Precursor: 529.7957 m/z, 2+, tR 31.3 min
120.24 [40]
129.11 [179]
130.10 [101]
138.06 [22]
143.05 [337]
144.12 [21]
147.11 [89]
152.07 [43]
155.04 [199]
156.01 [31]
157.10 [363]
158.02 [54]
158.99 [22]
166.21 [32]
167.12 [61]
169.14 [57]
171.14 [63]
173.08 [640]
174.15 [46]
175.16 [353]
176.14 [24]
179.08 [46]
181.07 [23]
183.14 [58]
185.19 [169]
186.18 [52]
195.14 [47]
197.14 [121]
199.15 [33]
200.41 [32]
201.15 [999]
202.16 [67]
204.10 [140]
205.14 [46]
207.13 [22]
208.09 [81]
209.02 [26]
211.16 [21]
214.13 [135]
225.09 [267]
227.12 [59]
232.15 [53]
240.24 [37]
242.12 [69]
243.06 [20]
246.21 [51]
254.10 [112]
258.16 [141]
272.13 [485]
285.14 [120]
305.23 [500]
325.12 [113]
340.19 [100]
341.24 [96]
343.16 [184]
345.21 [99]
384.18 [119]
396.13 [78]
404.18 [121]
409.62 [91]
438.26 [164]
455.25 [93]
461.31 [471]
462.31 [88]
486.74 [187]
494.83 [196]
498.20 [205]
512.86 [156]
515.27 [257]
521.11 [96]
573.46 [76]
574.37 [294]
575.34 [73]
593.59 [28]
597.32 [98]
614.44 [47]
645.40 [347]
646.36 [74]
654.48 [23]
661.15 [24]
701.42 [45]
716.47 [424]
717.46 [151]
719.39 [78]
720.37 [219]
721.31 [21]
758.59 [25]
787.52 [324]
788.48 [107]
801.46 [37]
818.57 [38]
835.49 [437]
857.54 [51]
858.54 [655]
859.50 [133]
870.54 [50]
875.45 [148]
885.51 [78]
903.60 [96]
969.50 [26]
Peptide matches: {"AEAAAALGVTGK": "confident"}
Modifications: none
Mass error: +0.1 ppm
Matched intensity: 50%
Cleavages seen: 10 of 11
Protein: Transcriptional regulator-like protein (MSMEI_3798, I7GAS5)
Position in protein: 27-38
Species: Mycolicibacterium smegmatis
Ions assigned: 129.11 (y1-H2O), 147.11 (y1), 173.08 (a2), 183.14 (b2-H2O), 201.15 (b2), 204.10 (y2), 254.10 (b3-H2O), 272.13 (b3), 305.23 (y3), 325.12 (b4-H2O), 343.16 (b4), 396.13 (b5-H2O), 404.18 (y4), 461.31 (y5), 462.31 (y5 M+1), 521.11 (parent-H2O(2+)), 574.37 (y6), 575.34 (y6 M+1), 645.40 (y7), 646.36 (y7 M+1), 716.47 (y8), 717.46 (y8 M+1), 787.52 (y9), 788.48 (y9 M+1), 858.54 (y10), 859.50 (y10 M+1), 969.50 (y11-H2O)

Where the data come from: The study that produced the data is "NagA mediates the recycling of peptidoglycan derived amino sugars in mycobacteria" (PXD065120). The biological material was derived from Mycolicibacterium smegmatis. Cleaved with trypsin. The instrument in this experiment was Orbitrap Fusion. Fragment m/z values are accurate only to about 0.5.